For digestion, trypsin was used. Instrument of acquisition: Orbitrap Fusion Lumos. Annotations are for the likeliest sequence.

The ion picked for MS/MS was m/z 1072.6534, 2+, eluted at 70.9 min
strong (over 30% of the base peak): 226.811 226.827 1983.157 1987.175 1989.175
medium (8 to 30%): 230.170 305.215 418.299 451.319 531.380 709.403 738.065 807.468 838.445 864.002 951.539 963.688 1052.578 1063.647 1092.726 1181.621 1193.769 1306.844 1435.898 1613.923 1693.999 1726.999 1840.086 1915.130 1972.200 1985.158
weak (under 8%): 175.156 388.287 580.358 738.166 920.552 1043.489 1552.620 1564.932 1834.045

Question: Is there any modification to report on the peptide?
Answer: Yes; a TMTpro tag on the N-terminus, a TMTpro tag on K3 and a TMTpro tag on K10.

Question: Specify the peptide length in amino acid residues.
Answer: 10 residues long.

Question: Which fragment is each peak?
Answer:
451.319 → y1 +K[TMTpro]
580.358 → y2 +E
709.403 → y3 +E
838.445 → y4 +E
951.539 → y5 +L
1052.578 → y6 +T
1181.621 → y7 +E
1613.923 → y8 +K[TMTpro]
807.468 → y8^2
1726.999 → y9 +L
864.002 → y9^2
418.299 → b1 +[TMTpro]-L
531.380 → b2 +L
963.688 → b3 +K[TMTpro]
1092.726 → b4 +E
1193.769 → b5 +T
1306.844 → b6 +L
1435.898 → b7 +E
1564.932 → b8 +E
1693.999 → b9 +E
1063.647 → precursor-H2O^2
305.215 → whole tag

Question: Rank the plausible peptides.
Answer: [TMTpro]-LLK[TMTpro]ETLEEEK[TMTpro] (high, 99%)

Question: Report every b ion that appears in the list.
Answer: b1, b2, b3, b4, b5, b6, b7, b8 and b9.